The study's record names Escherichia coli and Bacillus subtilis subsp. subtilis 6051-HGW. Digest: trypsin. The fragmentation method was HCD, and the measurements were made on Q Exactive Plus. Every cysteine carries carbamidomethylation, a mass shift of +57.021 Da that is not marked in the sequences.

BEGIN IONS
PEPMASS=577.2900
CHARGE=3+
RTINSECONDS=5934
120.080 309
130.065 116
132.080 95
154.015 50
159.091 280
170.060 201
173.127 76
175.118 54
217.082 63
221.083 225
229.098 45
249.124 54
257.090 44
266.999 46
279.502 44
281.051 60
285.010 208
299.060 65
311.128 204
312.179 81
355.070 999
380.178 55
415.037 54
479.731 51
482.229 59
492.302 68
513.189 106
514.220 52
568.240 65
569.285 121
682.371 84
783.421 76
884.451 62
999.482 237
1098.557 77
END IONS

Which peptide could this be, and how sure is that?
WSGTVTVDTTIQEHR
Confidence in the match: 99%

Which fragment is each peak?
y1 (175.118), y2 (312.179), y4 (569.285), y5 (682.371), y6 (783.421), y7 (884.451), y8 (999.482), y9 (1098.557), imm. W (159.091)

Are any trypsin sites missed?
No, none.

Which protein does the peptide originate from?
Colicin I receptor (cirA, P17315, Escherichia coli), residues 164 to 178.

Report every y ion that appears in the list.
y1, y2, y4, y5, y6, y7, y8 and y9.